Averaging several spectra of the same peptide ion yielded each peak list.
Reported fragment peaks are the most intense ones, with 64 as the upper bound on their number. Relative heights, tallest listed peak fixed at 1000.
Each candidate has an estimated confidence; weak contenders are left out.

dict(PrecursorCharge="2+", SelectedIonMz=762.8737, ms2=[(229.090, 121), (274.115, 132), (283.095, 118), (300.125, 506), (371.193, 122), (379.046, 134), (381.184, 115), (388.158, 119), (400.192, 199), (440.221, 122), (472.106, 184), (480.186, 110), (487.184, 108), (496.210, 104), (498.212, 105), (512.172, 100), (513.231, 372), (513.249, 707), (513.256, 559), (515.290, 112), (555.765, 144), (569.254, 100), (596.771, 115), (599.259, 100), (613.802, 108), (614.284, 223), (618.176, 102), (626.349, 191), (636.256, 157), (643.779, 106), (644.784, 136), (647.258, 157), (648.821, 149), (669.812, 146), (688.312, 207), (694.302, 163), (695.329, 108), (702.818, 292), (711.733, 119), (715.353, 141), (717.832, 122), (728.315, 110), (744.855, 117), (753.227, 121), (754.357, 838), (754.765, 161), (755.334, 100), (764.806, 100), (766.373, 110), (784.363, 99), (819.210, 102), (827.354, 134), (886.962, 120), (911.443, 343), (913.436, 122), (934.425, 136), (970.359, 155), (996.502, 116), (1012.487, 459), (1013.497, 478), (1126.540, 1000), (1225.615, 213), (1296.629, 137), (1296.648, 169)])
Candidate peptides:
#1 NNAVNTGNNLPDGPK, probability 0.99
Mods: none
Elemental formula: C62H101N21O24
Theoretical neutral mass: 1523.7328 Da
Share of listed intensity explained: 50%
Cleavages seen: 7 of 14
Order not shown by the fragments: G7-N9, P11-K15
Fragment assignments: [(513.256, "y_5"), (626.349, "y_6"), (911.443, "y_9"), (1126.540, "y_11"), (1225.615, "y_12"), (1296.648, "y_13"), (648.821, "y_13²⁺"), (229.090, "b_2"), (300.125, "b_3"), (513.249, "b_5"), (614.284, "b_6"), (1012.487, "b_10"), (283.095, "b_3-NH3"), (381.184, "b_4-H2O"), (496.210, "b_5-NH3"), (754.357, "precursor-NH3²⁺"), (1013.497, "b_10 isotope")]

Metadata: The sample was sourced from Zea mays. Fragment ions were generated by CID.